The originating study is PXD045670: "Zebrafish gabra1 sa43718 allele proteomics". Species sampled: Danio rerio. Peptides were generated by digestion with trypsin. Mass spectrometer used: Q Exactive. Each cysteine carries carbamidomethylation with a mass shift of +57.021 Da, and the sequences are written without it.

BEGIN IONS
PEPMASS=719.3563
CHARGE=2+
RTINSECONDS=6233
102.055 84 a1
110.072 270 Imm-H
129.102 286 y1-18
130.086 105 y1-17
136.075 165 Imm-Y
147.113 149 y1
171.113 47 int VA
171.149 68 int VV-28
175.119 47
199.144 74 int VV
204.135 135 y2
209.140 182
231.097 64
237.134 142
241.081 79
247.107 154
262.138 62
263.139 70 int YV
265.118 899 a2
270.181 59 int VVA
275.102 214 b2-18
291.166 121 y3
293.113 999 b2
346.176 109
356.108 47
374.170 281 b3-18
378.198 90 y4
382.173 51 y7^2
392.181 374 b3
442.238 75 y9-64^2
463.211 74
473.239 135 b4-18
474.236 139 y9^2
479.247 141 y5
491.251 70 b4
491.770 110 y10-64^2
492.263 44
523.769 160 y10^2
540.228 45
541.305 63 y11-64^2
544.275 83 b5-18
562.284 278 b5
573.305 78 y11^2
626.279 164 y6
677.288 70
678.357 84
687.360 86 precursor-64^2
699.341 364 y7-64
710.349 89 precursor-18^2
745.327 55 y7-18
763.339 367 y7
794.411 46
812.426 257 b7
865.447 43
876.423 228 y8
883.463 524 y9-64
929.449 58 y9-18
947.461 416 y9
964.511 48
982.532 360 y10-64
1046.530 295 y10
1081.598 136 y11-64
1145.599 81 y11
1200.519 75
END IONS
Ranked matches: {"EYVVALHM(ox)TSSGK": "secure"}
Mods: oxidation on M8; Formula: C62H100N16O21S; Calculated monoisotopic mass: 1436.6970 Da; Precursor mass error: +0.8 ppm; Share of listed intensity explained: 87%; Backbone bonds with an ion: 11 of 12; From protein: Recoverin 3 (rcvrn3, Q1LUD3); Protein positions: 85-97; Neutral mass: 1436.698 Da; Residues the ladder does not order: E1-Y2